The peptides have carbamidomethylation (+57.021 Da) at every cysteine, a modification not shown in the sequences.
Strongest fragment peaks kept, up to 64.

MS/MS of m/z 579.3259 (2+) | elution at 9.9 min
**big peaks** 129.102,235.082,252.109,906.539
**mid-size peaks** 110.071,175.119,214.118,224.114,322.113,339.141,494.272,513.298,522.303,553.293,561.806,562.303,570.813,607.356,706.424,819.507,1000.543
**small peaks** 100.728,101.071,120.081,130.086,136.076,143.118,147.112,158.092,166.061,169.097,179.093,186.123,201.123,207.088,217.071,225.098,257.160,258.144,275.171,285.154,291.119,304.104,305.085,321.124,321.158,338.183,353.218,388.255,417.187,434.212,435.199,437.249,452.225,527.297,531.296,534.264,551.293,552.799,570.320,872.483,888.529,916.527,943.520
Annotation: {"110.071": "immonium H", "136.076": "immonium Y", "158.092": "y1-17", "175.119": "y1", "201.123": "internal SL", "207.088": "internal HS-18", "224.114": "a2", "225.098": "internal HS", "235.082": "b2-17", "252.109": "b2", "321.158": "y2-17", "322.113": "b3-17", "338.183": "y2", "339.141": "b3", "434.212": "b4-18", "435.199": "b4-17", "437.249": "y3", "452.225": "b4", "494.272": "y4", "513.298": "y9-18^2", "522.303": "y9^2", "534.264": "b5-17", "551.293": "b5", "570.320": "precursor-18^2", "570.813": "precursor-17^2", "607.356": "y5", "706.424": "y6", "819.507": "y7", "888.529": "y8-18", "906.539": "y8"}
Assignment: NHSLVIGVYR
How sure: 99%
Modifications: none; Molecular formula: C52H84N16O14; Precursor error: +1.7 ppm; Share of listed intensity explained: 66%; Cleavages seen: 9 of 9; From protein: rRNA 2'-O-methyltransferase fibrillarin (fbl, Q55CW0); Residues: 318-327; Protein's organism: Dictyostelium discoideum; Neutral mass: 1156.637 Da

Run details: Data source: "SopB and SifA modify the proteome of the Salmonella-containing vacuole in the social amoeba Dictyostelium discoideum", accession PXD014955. Species in the dataset: Dictyostelium discoideum and Salmonella enterica subsp. enterica serovar Typhimurium str. 14028S. Experimental condition: fraction: gel slice 7. Peptides were produced with trypsin as the protease. The spectra come from Q Exactive, and fragmentation was by HCD.